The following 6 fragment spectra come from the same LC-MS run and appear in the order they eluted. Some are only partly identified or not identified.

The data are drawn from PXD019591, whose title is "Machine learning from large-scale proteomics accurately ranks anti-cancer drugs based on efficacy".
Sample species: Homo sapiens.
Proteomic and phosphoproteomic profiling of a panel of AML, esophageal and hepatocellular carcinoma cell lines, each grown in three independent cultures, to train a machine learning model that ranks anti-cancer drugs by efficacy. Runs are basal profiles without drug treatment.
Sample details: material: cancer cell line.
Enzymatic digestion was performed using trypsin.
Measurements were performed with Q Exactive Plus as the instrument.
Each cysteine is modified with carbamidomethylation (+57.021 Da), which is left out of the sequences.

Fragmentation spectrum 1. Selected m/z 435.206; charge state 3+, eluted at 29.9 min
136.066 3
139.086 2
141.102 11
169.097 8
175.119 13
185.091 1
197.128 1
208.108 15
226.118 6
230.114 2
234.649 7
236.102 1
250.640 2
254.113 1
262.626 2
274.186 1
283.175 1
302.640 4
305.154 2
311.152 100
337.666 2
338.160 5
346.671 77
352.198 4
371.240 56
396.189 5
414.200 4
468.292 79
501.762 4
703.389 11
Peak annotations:
| m/z | ion |
|---|---|
| 175.119 | y1 |
| 274.186 | y2 |
| 371.240 | y3 |
| 468.292 | y4 |
| 234.649 | y4^2 |
| 283.175 | y5^2 |
| 169.097 | b2 |
| 141.102 | a2 |
| 197.128 | int(PV) |
| 226.118 | int(PQ) |
| 230.114 | int(QT) |
| 414.200 | int(PQTS) |
Peptide matches:
1. APQTSSS[Phospho]PPPVR - 0.40
2. APQTSS[Phospho]SPPPVR - 0.25
3. APQTS[Phospho]SSPPPVR - 0.20
4. APQT[Phospho]SSSPPPVR - 0.10
Too few site-determining ions to place the modification firmly.

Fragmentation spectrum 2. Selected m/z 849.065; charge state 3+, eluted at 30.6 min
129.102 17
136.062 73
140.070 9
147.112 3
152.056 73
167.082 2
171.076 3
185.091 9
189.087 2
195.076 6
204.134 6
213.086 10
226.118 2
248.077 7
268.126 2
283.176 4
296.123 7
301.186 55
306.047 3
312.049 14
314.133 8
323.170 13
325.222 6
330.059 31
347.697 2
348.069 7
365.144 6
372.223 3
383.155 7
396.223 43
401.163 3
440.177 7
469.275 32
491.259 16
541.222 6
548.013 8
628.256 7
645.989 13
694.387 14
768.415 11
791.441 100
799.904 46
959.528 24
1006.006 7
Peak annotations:
| m/z | ion |
|---|---|
| 147.112 | y1 |
| 204.134 | y2 |
| 301.186 | y3 |
| 372.223 | y4 |
| 469.275 | y5 |
| 694.387 | y7 |
| 347.697 | y7^2 |
| 791.441 | y8 |
| 396.223 | y8^2 |
| 959.528 | y10 |
| 129.102 | y1-H2O |
| 283.176 | y3-H2O |
| 213.086 | b2-H2O |
| 314.133 | b3-H2O |
| 401.163 | b4-H2O |
| 171.076 | int(TS-H2O) |
| 189.087 | int(TS) |
| 226.118 | int(PQ) |
| 323.170 | int(PPQ) |
| 325.222 | int(PVK) |
| 491.259 | int(PAPPQ) |
Peptide matches:
1. ETTSGTSTEPVKNSS[Phospho]PAPPQPAPGK - 0.60
2. ETTSGTSTEPVKNS[Phospho]SPAPPQPAPGK - 0.15
Too few site-determining ions to place the modification firmly.

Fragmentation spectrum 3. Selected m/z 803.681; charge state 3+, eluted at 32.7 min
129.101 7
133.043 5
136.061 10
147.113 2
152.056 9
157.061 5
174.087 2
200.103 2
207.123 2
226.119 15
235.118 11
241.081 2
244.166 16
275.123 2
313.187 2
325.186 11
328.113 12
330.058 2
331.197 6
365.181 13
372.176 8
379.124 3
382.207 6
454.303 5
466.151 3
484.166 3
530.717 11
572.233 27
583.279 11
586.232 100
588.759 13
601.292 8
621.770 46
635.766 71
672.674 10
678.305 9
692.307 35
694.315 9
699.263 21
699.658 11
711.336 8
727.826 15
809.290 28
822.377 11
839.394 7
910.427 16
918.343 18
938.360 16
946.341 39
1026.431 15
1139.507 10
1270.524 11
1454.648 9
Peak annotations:
| m/z | ion |
|---|---|
| 147.113 | y1 |
| 244.166 | y2 |
| 331.197 | y3 |
| 699.263 | y7 |
| 1026.431 | y10 |
| 1139.507 | y11 |
| 241.081 | b2 |
| 328.113 | b3 |
| 809.290 | b7 |
| 946.341 | b8 |
| 586.232 | b10^2 |
| 1270.524 | b11 |
| 635.766 | b11^2 |
| 692.307 | b12^2 |
| 1454.648 | b13 |
| 727.826 | b13^2 |
| 129.101 | y1-H2O |
| 313.187 | y3-H2O |
| 601.292 | y7-H3PO4 |
| 365.181 | y8-H3PO4^2 |
| 938.360 | y9-NH3 |
| 200.103 | int(AQ) |
| 207.123 | int(PH-CO) |
| 226.119 | int(PQ) |
| 235.118 | int(PH) |
| 275.123 | int(HH) |
| 325.186 | int(PQV) |
| 372.176 | int(PHH) |
| 133.043 | Imm-C(cam) |
Peptide matches:
1. [Gln->pyro-Glu]-QESCSPHHPQVLAQQGSGS[Phospho]SPK - 0.50
2. [Gln->pyro-Glu]-QESCSPHHPQVLAQQGS[Phospho]GSSPK - 0.35
3. [Gln->pyro-Glu]-QESCSPHHPQVLAQQGSGSS[Phospho]PK - 0.10
Too few site-determining ions to place the modification firmly.

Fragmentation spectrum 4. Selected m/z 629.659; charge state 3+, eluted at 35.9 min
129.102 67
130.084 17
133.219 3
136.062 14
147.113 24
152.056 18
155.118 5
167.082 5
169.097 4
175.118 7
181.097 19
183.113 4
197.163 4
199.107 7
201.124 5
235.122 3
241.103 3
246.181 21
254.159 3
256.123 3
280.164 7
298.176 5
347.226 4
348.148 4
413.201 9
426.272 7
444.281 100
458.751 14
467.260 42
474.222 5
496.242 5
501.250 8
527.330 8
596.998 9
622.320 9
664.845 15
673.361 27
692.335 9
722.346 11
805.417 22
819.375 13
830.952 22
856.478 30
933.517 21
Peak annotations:
| m/z | ion |
|---|---|
| 147.113 | y1 |
| 246.181 | y2 |
| 347.226 | y3 |
| 444.281 | y4 |
| 856.478 | y8 |
| 527.330 | b4 |
| 722.346 | b12^2 |
| 129.102 | y1-H2O |
| 130.084 | y1-NH3 |
| 426.272 | y4-H2O |
| 830.952 | y15-H3PO4^2 |
| 933.517 | b8-H3PO4 |
| 467.260 | b8-H3PO4^2 |
| 673.361 | b12-H3PO4^2 |
| 596.998 | parent-H3PO4^3 |
| 181.097 | int(PT-H2O) |
| 183.113 | int(TV-H2O) |
| 199.107 | int(PT) |
| 201.124 | int(TV) |
| 254.159 | int(RP) |
| 280.164 | int(PTV-H2O) |
| 298.176 | int(PTV) |
| 413.201 | int(PTVD) |
Peptide matches:
1. KLERPPET[Phospho]PTVDPTVK - 0.99
Molecular formula: C80H136N21O29P

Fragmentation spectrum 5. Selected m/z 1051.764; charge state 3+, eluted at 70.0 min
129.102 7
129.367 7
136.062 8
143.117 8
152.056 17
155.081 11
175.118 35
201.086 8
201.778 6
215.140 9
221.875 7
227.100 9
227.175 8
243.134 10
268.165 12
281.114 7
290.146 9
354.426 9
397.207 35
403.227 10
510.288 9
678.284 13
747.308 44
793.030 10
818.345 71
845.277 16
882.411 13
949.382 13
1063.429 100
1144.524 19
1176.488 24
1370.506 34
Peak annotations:
| m/z | ion |
|---|---|
| 175.118 | y1 |
| 290.146 | y2 |
| 403.227 | y3 |
| 678.284 | y5 |
| 845.277 | y6 |
| 1370.506 | b13 |
| 747.308 | y6-H3PO4 |
| 818.345 | y7-H3PO4 |
| 949.382 | y8-H3PO4 |
| 155.081 | int(PG) |
| 215.140 | int(TI) |
| 227.175 | int(IL) |
| 243.134 | int(LE) |
| 268.165 | int(PGL) |
| 397.207 | int(PGLE) |
| 510.288 | int(PGLEI) |
Peptide matches:
1. HTSS[Phospho]TDGTITSSDPGLEILNMAS[Phospho]CDLDR - 0.20
2. HTS[Phospho]STDGTITSSDPGLEILNMAS[Phospho]CDLDR - 0.20
3. HT[Phospho]SSTDGTITSSDPGLEILNMAS[Phospho]CDLDR - 0.10
4. HTSSTDGT[Phospho]ITSSDPGLEILNMAS[Phospho]CDLDR - 0.10
Too few site-determining ions to place the modification firmly.

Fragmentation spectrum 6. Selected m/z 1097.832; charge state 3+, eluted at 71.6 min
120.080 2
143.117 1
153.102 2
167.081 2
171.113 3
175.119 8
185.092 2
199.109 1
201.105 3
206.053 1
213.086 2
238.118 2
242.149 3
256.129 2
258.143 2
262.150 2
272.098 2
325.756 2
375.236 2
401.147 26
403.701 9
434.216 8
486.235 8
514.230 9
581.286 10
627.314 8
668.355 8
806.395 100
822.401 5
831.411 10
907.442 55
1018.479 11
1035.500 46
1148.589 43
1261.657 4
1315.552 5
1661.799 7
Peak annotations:
| m/z | ion |
|---|---|
| 175.119 | y1 |
| 434.216 | y3 |
| 581.286 | y4 |
| 806.395 | y6 |
| 403.701 | y6^2 |
| 907.442 | y7 |
| 1035.500 | y8 |
| 1148.589 | y9 |
| 1261.657 | y10 |
| 1661.799 | y14 |
| 831.411 | y14^2 |
| 171.113 | b2 |
| 258.143 | b3 |
| 1018.479 | y8-NH3 |
| 822.401 | y14-H2O^2 |
| 153.102 | b2-H2O |
| 143.117 | a2 |
| 167.081 | int(SP-H2O) |
| 185.092 | int(SP) |
| 199.109 | int(TP) |
| 238.118 | int(PAS-H2O) |
| 242.149 | int(LQ) |
| 256.129 | int(PAS) |
| 401.147 | int(PMGD) |
| 514.230 | int(PMGDI) |
| 627.314 | int(PMGDIL) |
| 120.080 | Imm-F |
Peptide matches:
1. VASSSSGNNFLSGS[Phospho]PASPMGDILQTPQFQMR - 0.30
2. VASSSSGNNFLSGSPAS[Phospho]PMGDILQTPQFQMR - 0.25
3. VASS[Phospho]SSGNNFLSGSPASPMGDILQTPQFQMR - 0.10
4. VASSS[Phospho]SGNNFLSGSPASPMGDILQTPQFQMR - 0.10
Too few site-determining ions to place the modification firmly.